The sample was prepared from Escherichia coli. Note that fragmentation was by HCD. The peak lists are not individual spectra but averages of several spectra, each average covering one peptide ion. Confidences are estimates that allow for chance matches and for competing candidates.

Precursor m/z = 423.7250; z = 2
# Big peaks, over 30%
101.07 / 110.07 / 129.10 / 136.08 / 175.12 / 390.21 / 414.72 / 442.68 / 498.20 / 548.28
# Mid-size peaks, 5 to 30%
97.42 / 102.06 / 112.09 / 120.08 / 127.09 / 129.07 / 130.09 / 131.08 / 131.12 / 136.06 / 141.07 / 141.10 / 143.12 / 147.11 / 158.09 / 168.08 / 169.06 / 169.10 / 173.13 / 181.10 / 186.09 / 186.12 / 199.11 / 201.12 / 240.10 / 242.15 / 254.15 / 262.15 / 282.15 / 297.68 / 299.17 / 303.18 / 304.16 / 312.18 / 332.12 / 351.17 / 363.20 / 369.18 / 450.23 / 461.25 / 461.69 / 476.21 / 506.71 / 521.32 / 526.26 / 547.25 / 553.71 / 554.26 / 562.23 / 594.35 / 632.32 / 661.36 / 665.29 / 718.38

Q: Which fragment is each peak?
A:
- 414.72: precursor-18^2
- 548.28: y6
- 175.12: y1
- 390.21: y4
- 101.07: a1
- 461.25: y5
- 168.08: b2-18
- 186.09: b2
- 661.36: y7
- 158.09: a2
- 282.15: b3-17
- 303.18: y3
- 169.06: b2-17
- 112.09: Imm-R-17
- 299.17: b3
- 369.18: b4-17
- 526.26: b6-18

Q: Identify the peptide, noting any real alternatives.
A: QGISASGAR
Confidence: 0.99
Not ruled out: none in contention

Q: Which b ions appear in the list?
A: b2 and b3.

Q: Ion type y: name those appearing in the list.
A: y1, y3, y4, y5, y6 and y7.

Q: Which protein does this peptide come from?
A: Membrane-bound lysozyme inhibitor of C-type lysozyme (mliC, P28224), residues 66 to 74.